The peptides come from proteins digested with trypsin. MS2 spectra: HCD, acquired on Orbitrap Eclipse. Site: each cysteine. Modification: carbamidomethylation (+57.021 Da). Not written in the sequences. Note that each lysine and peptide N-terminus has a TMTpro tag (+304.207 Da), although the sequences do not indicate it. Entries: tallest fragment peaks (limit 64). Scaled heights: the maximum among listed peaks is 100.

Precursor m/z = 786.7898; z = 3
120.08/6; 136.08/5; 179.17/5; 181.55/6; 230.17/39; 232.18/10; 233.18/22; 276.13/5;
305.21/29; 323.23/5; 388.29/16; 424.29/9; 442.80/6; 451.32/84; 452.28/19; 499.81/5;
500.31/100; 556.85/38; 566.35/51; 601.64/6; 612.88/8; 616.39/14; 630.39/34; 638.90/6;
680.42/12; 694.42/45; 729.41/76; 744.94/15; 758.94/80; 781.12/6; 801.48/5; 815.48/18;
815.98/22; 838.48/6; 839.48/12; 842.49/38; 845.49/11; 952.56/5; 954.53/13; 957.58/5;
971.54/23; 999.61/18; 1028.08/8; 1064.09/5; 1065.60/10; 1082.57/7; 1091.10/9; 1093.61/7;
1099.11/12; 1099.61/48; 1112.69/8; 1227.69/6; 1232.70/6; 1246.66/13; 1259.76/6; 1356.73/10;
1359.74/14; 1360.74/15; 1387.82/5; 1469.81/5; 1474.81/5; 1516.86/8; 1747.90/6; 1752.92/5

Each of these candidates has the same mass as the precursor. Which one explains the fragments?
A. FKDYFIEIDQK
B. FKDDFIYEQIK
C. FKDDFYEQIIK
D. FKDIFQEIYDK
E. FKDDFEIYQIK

Candidate D, FKDIFQEIYDK. Series b and y, matched ions: 8 for A, 7 for B, 7 for C, 21 for D and 7 for E.

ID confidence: almost certain
Marked peaks:
y(1)	451.32
y(2)	566.35
y(3)	729.41
y(4)	842.49
y(5)	971.54
y(7)	1246.66
y(8)	1359.74
b(1)	452.28
b(2)^2+	442.80
b(3)	999.61
b(3)^2+	500.31
b(4)	1112.69
b(4)^2+	556.85
b(5)	1259.76
b(5)^2+	630.39
b(6)	1387.82
b(6)^2+	694.42
b(7)	1516.86
b(7)^2+	758.94
b(8)^2+	815.48
b(10)^2+	954.53
y(6)-NH3	1082.57
a(1)	424.29
precursor-NH3^3+	781.12
int FQ	276.13
imm(F)	120.08
imm(Y)	136.08
whole tag	305.21
b(8)^2+ isotope	815.98
y(8) isotope	1360.74